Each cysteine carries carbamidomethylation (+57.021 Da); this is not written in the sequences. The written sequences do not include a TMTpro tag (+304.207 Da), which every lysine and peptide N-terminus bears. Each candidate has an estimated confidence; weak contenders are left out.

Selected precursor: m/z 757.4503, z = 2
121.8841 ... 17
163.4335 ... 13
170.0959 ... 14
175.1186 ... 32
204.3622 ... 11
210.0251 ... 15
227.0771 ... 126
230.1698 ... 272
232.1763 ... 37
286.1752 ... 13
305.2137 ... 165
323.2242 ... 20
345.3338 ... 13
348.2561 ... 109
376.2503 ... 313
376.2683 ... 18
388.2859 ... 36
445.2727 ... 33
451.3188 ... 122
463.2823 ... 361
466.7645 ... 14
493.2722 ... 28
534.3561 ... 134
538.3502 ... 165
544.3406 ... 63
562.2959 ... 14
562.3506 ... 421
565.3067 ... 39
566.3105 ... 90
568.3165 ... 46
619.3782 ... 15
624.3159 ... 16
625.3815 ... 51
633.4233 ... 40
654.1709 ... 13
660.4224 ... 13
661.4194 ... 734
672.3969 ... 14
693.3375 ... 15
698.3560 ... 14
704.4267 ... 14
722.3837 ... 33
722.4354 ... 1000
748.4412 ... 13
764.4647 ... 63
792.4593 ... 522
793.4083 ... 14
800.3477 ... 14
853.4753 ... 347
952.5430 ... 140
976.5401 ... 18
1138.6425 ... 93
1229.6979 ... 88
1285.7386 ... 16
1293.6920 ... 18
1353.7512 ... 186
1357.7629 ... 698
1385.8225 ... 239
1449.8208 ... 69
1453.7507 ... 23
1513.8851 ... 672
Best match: ASVVMPSSK - 99%
Chemical formula: C54[13C]14H118N12[15N]4O19S; Error: +1.9 ppm; Share of listed intensity explained: 70%; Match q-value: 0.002; Neutral mass: 1512.886 Da; Residues the ladder does not order: none
Matched peaks:
m/z 286.1752: int SVV
m/z 305.2137: tag ion
m/z 348.2561: a1
m/z 376.2503: b1
m/z 445.2727: b2-H2O
m/z 451.3188: y1
m/z 463.2823: b2
m/z 534.3561: a3
m/z 538.3502: y2
m/z 544.3406: b3-H2O
m/z 562.3506: b3
m/z 625.3815: y3
m/z 633.4233: a4
m/z 661.4194: b4
m/z 704.4267: y4-H2O
m/z 722.4354: y4
m/z 748.4412: prec-H2O²⁺
m/z 764.4647: a5
m/z 792.4593: b5
m/z 853.4753: y5
m/z 952.5430: y6
m/z 976.5401: b7
m/z 1138.6425: y8
m/z 1513.8851: prec

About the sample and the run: Cleaved with trypsin. The instrument used was Orbitrap Exploris 480. Peaks come from MaxQuant's processed lists, in which most multiply charged fragments are given as 1+.